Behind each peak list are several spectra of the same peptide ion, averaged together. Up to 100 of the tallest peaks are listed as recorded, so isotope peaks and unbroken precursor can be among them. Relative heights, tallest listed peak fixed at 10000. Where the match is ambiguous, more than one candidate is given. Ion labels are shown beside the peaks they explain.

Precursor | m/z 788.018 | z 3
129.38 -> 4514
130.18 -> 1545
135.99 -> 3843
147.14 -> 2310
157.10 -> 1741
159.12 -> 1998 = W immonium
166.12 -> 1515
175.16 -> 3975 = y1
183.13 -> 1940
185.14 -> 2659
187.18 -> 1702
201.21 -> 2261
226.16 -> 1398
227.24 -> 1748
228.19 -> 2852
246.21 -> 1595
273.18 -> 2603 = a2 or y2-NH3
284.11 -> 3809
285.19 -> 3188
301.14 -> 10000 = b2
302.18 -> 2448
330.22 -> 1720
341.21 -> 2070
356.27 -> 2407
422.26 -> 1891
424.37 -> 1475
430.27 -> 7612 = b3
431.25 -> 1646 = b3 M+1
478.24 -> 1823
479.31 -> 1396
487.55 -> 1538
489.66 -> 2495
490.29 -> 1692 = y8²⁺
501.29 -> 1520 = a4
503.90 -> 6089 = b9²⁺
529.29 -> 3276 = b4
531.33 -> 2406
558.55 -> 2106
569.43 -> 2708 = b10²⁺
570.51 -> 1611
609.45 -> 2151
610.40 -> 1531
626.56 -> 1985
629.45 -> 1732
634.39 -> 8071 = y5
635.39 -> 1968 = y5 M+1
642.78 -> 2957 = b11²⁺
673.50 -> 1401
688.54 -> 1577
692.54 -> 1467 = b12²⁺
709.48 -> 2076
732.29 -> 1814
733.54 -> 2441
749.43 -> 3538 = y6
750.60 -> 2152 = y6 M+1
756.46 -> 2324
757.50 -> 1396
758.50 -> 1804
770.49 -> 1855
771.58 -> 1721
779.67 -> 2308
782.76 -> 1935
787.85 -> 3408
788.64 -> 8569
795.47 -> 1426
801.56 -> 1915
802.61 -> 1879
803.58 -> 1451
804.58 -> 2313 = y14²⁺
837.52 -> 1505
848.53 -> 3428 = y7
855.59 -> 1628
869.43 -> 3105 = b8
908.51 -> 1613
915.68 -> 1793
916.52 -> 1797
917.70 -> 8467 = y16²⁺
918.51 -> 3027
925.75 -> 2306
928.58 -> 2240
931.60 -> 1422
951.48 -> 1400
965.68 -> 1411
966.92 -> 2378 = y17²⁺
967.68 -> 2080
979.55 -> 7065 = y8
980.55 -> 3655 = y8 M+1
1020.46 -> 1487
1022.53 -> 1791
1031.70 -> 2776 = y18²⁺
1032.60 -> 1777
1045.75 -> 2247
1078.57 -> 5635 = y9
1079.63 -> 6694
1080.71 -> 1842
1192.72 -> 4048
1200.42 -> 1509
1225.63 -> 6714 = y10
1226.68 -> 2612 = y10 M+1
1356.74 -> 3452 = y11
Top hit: YHEVPEGGHMFVMVDGWTDR
Match confidence: 0.99
Modified residues: none | Formula: C105H148N28O31S2 | Monoisotopic mass: 2361.0307 Da | Matched intensity: 42%

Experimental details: Biological source: Zea mays. For these spectra the fragmentation method was HCD. Fragment m/z values are accurate only to about 0.5.